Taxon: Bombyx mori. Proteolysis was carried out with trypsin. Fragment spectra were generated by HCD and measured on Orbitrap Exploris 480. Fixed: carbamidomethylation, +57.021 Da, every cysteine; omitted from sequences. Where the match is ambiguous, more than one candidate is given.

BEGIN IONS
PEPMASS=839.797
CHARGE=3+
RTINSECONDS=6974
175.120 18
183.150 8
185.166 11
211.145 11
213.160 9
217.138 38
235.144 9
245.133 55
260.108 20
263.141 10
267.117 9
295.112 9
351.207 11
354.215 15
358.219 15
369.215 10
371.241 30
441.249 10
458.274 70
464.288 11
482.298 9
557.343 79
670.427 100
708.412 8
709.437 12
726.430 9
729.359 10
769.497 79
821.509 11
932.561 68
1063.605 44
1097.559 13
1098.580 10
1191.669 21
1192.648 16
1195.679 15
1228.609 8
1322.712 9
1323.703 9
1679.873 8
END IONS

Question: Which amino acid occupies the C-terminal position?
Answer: R, that is, arginine.

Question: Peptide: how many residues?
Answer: 23 residues long.

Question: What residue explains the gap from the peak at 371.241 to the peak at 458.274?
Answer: Observed 87.033, residue mass 87.032, matched to serine (S).

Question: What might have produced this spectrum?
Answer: LMLPLGTIGGLEMQMYVIVSPVR
How sure: confident

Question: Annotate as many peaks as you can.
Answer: y1 = 175.120, internal LP-CO = 183.150, internal VI-CO = 185.166, internal LP = 211.145, internal VI = 213.160, a2 = 217.138, internal YV-CO = 235.144, b2 = 245.133, internal MQ = 260.108, internal YV = 263.141, internal MY-CO = 267.117, internal MY = 295.112, y3-NH3 = 354.215, b3 = 358.219, internal PLGT = 369.215, y3 = 371.241, y4-NH3 = 441.249, y4 = 458.274, internal PLGTI = 482.298, y5 = 557.343, y6 = 670.427, b7-H2O = 708.412, b7 = 726.430, y7 = 769.497, y8 = 932.561, y9 = 1063.605, y10 = 1191.669, b12 = 1195.679, y11 = 1322.712

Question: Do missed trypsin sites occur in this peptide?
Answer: Count: 0.

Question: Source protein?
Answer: Sex-specific storage-protein 1 (SP1, P09179), residues 620 to 642 (other genes whose proteins hold it: 1).

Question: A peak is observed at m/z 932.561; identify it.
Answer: At m/z 932.561: y8, corresponding to the last 8 residues (YVIVSPVR), charge 1+.

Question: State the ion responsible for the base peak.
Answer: m/z: 670.427 | Ion: y6 | Description: the last 6 residues (IVSPVR), charge 1+